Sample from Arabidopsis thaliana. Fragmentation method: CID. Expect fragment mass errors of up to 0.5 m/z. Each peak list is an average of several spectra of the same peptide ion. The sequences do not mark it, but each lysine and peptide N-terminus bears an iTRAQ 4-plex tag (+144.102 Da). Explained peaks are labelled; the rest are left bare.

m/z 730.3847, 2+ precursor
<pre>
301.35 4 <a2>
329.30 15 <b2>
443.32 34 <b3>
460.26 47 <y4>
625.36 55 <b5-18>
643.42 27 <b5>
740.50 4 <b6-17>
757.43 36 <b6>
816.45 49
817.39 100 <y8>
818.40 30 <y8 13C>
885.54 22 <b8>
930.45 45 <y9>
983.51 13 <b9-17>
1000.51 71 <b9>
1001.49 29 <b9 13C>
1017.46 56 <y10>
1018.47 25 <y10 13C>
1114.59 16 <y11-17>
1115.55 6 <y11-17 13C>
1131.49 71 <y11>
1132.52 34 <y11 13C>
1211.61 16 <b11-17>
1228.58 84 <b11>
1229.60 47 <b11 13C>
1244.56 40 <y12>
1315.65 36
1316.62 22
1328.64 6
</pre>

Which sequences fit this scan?
AINSLNGADLDGR
Posterior probability: 99%

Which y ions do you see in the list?
y4, y8, y9, y10, y11 and y12.

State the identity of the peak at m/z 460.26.
m/z 460.26 corresponds to y4, i.e. the last 4 residues (LDGR), charge 1+.

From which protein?
29 kDa ribonucleoprotein, chloroplastic (CP29A, Q43349), residues 314 to 326.